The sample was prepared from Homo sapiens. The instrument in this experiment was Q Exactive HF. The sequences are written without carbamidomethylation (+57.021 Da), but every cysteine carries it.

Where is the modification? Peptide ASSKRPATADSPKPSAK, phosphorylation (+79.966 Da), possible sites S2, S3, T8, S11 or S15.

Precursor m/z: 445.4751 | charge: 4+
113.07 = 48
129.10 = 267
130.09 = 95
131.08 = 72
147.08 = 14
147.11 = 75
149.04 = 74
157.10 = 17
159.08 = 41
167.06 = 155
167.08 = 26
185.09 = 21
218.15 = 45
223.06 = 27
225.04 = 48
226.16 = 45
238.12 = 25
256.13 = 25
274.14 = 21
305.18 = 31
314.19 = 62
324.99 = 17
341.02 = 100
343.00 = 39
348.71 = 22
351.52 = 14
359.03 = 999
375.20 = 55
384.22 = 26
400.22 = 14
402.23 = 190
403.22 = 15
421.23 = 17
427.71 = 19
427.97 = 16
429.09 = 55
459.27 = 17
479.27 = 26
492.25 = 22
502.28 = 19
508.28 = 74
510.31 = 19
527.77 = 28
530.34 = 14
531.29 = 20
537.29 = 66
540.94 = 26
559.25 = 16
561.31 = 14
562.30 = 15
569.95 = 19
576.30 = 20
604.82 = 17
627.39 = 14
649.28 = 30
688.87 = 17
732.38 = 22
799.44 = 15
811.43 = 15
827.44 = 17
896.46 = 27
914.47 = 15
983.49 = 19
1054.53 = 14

A modification at S11 accounts for b8^2+ at 400.22 and b8 at 799.44, whereas one at T8 does not. The ions y4 at 402.23, y5 at 530.34 and y6 at 627.39 fit S11 and not S15. The fragment evidence, b8^2+ at 400.22 and b8 at 799.44, agrees with S11 but not with S3. The modification is located at S11, i.e. ASSKRPATADS[+79.9663]PKPSAK.

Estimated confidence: 99%
Annotated peaks: 147.11 [y1 +K]; 218.15 [y2 +A]; 305.18 [y3 +S]; 402.23 [y4 +P]; 530.34 [y5 +K]; 627.39 [y6 +P]; 540.94 [y15^3+]; 569.95 [y16^3+ +S]; 427.71 [y16^4+]; 159.08 [b2 +AS]; 799.44 [b8]; 400.22 [b8^2+]; 129.10 [y1-H2O]; 130.09 [y1-NH3]; 384.22 [y4-H2O]; 348.71 [y7-H3PO4^2+]; 811.43 [y8-H3PO4]; 1054.53 [b11-H3PO4]; 527.77 [b11-H3PO4^2+]; 576.30 [b12-H3PO4^2+]; 688.87 [b14-H3PO4^2+]; 732.38 [b15-H3PO4^2+]; 131.08 [a2]; 238.12 [internal PSA-H2O]; 256.13 [internal PSA]; 459.27 [internal SSKR]; 427.97 [y16^4+ isotope]